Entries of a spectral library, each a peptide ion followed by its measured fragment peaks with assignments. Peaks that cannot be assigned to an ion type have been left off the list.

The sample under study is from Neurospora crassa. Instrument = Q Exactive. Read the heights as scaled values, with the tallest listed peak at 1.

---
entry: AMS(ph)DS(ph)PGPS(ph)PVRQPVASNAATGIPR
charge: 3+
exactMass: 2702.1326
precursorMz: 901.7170
mz: [101.072,104.053,112.088,175.090,175.119,240.135,255.145,258.145,268.167,272.106,272.172,362.112,387.135,442.278,543.325,554.135,614.364,632.343,685.404,719.407,799.453,817.465,886.479,929.019,957.513,977.538,1056.583,1153.652]
intensity: [0.200,0.148,0.101,0.313,0.410,0.108,0.291,0.196,0.103,0.146,1.000,0.103,0.110,0.187,0.308,0.169,0.363,0.117,0.231,0.352,0.203,0.608,0.455,0.143,0.642,0.633,0.114,0.294]
annotation: ["immonium Q","immonium M","immonium R-NH3","a2+","y1+","VAS-H2O internal","y2-NH3+","VAS internal","PVA internal","b3-H3PO4+","y2+","PS(ph)P internal","b4-H3PO4+","y4+","y5+","b5-H3PO4+","y6+","y13-H2O++","y7+","y14++","y8+","y16++","y9+","y19-H3PO4++","y10+","y20-H3PO4++","y11+","y12+"]
Estimated confidence: confident